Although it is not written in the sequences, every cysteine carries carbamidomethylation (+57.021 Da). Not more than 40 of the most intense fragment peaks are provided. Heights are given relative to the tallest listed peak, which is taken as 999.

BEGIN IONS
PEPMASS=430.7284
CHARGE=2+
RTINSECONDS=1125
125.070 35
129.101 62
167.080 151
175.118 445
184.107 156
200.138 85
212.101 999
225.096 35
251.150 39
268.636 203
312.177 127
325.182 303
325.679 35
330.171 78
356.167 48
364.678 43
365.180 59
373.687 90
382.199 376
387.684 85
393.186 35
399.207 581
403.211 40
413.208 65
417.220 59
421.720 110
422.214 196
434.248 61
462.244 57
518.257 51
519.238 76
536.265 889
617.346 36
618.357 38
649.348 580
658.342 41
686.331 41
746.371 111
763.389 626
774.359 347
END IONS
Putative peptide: PNLHSHR
ID confidence: 55%
Also possible: NPLHSHR, 20%; something else, 25%
The order of two neighbouring residues is in doubt.
Peak assignments (best match):
- 175.118: y1
- 312.177: y2
- 399.207: y3
- 536.265: y4
- 268.636: y4 2+
- 649.348: y5
- 763.389: y6
- 382.199: y6 2+
- 212.101: b2
- 325.182: b3
- 462.244: b4
- 686.331: b6
- 518.257: y4-H2O
- 519.238: y4-NH3
- 746.371: y6-NH3
- 373.687: y6-NH3 2+
- 184.107: a2
- 434.248: a4
- 658.342: a6
- 421.720: prec-H2O 2+
- 422.214: prec-NH3 2+
- 225.096: HS internal
- 251.150: LH internal

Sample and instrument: Proteins were digested with trypsin. Mass spectrometer Orbitrap Exploris 480, fragmentation HCD.